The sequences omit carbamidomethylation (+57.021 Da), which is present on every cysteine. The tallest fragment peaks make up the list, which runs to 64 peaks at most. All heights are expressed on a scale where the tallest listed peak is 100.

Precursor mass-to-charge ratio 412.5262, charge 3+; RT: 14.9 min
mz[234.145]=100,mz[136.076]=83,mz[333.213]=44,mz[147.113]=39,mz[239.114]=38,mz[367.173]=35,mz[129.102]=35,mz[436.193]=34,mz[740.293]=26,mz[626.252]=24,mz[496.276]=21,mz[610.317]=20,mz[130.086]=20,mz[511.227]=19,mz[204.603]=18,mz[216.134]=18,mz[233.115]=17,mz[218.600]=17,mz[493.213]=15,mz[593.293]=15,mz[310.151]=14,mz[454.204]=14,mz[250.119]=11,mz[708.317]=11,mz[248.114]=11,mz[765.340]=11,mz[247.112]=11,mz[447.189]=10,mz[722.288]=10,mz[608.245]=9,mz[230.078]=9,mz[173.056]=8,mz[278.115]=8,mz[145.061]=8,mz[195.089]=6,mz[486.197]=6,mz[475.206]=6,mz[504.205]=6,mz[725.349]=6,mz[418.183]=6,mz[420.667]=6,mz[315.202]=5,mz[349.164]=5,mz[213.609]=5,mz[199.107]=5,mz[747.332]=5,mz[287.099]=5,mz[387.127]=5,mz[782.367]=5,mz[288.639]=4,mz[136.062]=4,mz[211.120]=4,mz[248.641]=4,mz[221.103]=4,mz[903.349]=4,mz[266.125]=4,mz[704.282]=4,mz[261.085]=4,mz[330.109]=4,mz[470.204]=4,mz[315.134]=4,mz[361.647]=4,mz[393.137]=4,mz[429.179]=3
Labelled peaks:
ion	m/z
y1 +K	147.11
y2 +S	234.15
y3 +V	333.21
y4 +Y	496.28
y4(2+)	248.64
y5 +N	610.32
y6 +D	725.35
y7 +G	782.37
b2 +HT	239.11
b3 +A	310.15
b4 +G	367.17
b5 +S	454.20
b6 +G	511.23
b7 +D	626.25
b8 +N	740.29
y1-18	129.10
y1-17	130.09
y2-18	216.13
y3-18	315.20
y5-17	593.29
y6-17	708.32
y7-17	765.34
b2-18	221.10
b4-18	349.16
b5-18	436.19
b5-18(2+)	218.60
b6-18	493.21
b6-18(2+)	247.11
b7-18	608.25
b8-18	722.29
b8-18(2+)	361.65
a2	211.12
int(GS)	145.06
int(GD)	173.06
int(DN)	230.08
int(NY-28)	250.12
int(NY)	278.12
int(GDN)	287.10
int(DNY)	393.14
imm. Y	136.08
Top hit: HTAGSGDNYVSK - secure, 99%
Elemental formula: C51H78N16O20
Calculated mass: 1234.5578 Da
Precursor mass error: -0.9 ppm
Backbone bonds with an ion: 10 of 11

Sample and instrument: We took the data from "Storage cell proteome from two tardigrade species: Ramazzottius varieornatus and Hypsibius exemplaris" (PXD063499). Species in the dataset: Ramazzottius varieornatus and Hypsibius exemplaris. Conditions of this sample: material: storage cells; treatment: starved 48 h. The peptides result from digestion with trypsin. Spectra were recorded on Orbitrap Exploris 480 using HCD fragmentation.